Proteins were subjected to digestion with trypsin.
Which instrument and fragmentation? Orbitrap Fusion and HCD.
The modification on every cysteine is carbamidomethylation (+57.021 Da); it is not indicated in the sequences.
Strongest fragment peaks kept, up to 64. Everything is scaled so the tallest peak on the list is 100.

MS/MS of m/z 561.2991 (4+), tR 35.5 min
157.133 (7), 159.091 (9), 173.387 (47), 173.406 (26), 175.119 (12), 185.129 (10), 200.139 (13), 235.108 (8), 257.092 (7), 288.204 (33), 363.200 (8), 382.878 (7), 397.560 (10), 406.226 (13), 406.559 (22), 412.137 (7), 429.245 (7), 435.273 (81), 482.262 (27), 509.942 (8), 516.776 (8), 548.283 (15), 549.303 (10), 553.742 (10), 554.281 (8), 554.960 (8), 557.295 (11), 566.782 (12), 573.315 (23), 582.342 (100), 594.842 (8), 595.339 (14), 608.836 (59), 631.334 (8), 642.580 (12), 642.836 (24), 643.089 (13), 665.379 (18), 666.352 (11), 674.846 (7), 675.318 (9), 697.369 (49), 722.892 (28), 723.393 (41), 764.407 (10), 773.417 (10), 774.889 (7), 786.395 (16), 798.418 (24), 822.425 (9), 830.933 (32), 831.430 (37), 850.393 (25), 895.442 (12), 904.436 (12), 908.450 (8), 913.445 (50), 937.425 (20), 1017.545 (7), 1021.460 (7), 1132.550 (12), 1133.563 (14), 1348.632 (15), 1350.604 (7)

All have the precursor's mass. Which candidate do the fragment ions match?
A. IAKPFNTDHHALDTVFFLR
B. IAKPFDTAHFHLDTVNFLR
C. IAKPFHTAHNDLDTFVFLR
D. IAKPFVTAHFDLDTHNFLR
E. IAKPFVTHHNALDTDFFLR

Result: E, IAKPFVTHHNALDTDFFLR.

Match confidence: 99%
Marked peaks:
- y4+, 582.34
- y3+, 435.27
- b11++, 608.84
- y7+, 913.45
- y5+, 697.37
- b13++ iso1, 723.39
- b15++ iso1, 831.43
- y2+, 288.20
- b15++, 830.93
- b13++, 722.89
- b13+++, 482.26
- y6+, 798.42
- b10++, 573.32
- b12++, 665.38
- int AK, 200.14
- b11+++, 406.23
- y1+, 175.12
- y7-H2O+, 895.44
- b14++, 773.42
- b2+, 185.13
- b14-H2O++, 764.41
- y15-NH3++, 908.45
- a2+, 157.13